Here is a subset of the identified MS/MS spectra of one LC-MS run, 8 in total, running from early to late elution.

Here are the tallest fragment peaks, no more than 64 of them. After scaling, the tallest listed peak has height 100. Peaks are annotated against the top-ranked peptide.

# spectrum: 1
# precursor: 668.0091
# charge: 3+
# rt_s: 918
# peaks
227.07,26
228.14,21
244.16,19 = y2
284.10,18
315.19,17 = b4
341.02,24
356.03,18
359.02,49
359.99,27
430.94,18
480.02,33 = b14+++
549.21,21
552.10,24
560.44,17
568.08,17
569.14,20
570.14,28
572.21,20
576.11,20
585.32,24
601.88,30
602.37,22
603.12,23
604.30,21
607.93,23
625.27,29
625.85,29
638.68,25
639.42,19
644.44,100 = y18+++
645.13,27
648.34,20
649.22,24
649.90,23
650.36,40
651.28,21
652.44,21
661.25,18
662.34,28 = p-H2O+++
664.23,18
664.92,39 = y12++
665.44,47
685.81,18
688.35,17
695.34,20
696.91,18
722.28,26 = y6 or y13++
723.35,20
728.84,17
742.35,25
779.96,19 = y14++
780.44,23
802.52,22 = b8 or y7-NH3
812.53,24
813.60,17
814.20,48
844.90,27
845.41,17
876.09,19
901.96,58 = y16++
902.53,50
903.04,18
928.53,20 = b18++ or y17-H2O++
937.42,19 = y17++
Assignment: AGADEDDKGPRAPRPPQPK
Conf.: 99%
Species: Homo sapiens

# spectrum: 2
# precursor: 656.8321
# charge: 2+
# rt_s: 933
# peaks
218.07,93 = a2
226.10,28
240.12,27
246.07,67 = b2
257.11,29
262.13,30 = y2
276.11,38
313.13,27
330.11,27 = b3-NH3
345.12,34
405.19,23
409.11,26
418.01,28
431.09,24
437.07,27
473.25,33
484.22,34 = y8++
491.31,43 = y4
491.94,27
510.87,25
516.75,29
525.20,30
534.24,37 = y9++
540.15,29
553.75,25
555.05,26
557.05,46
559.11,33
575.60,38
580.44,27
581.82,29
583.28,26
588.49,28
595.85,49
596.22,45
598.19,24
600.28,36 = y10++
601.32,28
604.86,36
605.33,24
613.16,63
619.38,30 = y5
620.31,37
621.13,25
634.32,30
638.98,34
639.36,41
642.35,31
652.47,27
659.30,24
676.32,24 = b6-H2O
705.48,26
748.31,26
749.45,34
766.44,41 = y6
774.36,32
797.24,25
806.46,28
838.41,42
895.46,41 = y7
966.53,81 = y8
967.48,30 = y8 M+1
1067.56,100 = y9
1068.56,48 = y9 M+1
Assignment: NMTAEFKKTDK
Conf.: 99%
Species: Homo sapiens

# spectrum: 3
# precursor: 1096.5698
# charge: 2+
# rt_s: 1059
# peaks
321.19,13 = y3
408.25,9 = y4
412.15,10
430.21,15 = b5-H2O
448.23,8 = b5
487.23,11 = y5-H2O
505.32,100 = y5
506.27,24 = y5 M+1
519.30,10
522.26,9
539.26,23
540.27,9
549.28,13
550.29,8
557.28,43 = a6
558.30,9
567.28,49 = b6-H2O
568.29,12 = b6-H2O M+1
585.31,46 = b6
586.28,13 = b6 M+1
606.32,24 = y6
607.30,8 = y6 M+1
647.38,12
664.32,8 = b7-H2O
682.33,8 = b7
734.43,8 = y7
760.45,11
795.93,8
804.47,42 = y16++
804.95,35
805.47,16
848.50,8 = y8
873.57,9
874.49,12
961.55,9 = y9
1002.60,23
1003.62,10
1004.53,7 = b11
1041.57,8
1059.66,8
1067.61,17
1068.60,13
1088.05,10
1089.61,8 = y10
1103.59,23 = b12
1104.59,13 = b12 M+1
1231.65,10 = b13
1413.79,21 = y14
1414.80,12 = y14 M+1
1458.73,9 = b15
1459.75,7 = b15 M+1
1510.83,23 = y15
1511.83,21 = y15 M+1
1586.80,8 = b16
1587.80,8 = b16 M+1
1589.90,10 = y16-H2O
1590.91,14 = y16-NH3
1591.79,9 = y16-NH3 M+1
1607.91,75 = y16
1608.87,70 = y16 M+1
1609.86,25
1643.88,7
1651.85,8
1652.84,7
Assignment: SSTATHPPGPAVQLNKTPSSSK
Conf.: 99%
Species: Homo sapiens

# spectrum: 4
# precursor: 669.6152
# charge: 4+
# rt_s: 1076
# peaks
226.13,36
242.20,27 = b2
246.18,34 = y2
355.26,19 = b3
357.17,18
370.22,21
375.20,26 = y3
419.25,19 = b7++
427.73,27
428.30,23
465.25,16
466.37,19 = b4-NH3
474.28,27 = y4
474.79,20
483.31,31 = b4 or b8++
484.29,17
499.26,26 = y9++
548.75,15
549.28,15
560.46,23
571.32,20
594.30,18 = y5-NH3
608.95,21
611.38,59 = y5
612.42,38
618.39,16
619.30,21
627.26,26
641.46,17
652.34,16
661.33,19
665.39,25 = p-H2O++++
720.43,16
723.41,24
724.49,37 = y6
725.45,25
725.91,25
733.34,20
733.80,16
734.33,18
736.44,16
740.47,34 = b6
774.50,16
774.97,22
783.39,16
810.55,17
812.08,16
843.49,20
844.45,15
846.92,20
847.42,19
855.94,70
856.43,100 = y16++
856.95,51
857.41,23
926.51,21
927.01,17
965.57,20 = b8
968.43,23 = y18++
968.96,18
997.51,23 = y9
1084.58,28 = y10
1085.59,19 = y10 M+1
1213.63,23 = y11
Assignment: KIIKEQPQPSGKQESGSEIHVEVK
Conf.: 99%
Species: Homo sapiens

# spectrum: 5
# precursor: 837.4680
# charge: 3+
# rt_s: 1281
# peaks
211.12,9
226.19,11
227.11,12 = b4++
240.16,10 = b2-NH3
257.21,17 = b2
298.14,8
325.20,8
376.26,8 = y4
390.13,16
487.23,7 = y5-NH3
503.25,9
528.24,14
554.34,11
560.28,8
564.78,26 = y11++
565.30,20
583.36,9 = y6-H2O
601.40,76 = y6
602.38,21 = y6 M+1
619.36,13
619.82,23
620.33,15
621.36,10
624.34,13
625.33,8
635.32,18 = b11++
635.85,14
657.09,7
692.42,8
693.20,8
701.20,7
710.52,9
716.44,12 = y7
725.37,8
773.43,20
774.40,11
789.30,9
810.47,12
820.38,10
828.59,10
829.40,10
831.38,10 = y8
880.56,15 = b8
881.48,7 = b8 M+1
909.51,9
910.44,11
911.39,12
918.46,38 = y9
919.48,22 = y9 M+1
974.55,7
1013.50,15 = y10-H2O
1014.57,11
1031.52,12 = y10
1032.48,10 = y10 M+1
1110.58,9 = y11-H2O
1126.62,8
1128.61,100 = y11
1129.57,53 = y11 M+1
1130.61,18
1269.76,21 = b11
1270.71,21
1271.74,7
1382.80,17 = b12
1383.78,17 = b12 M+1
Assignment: KKPVKVEAPEYIPISDDPKASAK
Conf.: 98%
Species: Homo sapiens

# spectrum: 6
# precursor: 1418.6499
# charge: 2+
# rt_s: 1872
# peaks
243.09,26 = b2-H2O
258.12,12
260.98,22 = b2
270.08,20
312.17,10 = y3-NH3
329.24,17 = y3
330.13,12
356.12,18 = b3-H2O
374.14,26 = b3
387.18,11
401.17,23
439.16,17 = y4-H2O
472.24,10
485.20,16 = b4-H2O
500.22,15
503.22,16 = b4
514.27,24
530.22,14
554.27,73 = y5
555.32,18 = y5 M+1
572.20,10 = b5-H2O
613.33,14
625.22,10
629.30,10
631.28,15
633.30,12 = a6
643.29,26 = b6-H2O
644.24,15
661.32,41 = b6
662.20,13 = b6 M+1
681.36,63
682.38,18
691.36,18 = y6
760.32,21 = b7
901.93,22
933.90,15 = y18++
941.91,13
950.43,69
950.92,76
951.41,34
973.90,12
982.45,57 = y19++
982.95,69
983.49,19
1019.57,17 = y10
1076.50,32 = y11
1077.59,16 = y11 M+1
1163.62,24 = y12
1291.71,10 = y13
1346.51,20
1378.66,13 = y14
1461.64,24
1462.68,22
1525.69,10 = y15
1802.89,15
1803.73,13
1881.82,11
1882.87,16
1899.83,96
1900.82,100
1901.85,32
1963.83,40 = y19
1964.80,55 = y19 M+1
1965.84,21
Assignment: EMLESAVLPPEDM(ox)SQSGPSGSHPQGPR
Conf.: 99%
Species: Homo sapiens

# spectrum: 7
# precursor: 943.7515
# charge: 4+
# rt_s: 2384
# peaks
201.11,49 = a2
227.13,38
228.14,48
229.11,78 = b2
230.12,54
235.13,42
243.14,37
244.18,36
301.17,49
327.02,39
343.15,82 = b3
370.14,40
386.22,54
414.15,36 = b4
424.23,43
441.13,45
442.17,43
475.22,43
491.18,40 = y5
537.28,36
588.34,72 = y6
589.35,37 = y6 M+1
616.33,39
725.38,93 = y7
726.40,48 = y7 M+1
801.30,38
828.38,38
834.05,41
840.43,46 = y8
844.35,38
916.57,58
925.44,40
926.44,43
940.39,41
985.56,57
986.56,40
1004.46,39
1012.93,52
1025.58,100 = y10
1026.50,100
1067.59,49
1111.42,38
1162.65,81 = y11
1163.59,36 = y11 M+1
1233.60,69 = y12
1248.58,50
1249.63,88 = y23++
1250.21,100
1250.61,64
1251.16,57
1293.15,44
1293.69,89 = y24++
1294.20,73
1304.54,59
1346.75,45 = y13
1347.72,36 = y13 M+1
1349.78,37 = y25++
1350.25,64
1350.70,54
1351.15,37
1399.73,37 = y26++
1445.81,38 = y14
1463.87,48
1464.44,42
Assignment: LDNASAFQGAVISPHYDSLLVKVIAHGKDHPTAATK
Conf.: 99%
Species: Homo sapiens

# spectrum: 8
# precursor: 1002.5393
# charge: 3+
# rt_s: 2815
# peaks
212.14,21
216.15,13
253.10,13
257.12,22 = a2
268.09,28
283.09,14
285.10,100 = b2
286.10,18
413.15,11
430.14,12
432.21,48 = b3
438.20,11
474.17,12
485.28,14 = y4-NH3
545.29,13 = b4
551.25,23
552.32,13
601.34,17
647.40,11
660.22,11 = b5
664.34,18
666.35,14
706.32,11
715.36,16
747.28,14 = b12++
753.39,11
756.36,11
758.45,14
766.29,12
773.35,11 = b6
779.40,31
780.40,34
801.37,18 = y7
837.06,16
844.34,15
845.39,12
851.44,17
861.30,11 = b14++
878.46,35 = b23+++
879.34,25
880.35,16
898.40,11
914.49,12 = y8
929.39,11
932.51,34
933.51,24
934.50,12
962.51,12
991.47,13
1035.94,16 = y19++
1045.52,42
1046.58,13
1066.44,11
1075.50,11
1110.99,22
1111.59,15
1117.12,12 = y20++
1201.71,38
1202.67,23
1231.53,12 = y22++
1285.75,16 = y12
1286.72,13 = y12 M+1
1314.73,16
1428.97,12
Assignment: FHFIDIYLDELSKVGGKELLADQNLK
Conf.: 90%
Species: Homo sapiens

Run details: The sample is from Homo sapiens. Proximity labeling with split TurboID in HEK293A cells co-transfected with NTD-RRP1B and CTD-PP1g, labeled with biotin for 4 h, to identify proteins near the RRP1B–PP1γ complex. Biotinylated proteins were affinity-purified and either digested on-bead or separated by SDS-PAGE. Experimental condition: strain: HEK293A; material: cells; genotype: co-transfected NTD-RRP1B and CTD-PP1g split TurboID; treatment: biotin labeling; time: 4 h biotin labeling; extract: streptavidin affinity purification, on-bead digestion. Protease: trypsin. Note that the data were acquired on LTQ Orbitrap with HCD fragmentation. Low-resolution MS/MS; allow 0.5 m/z on fragment masses.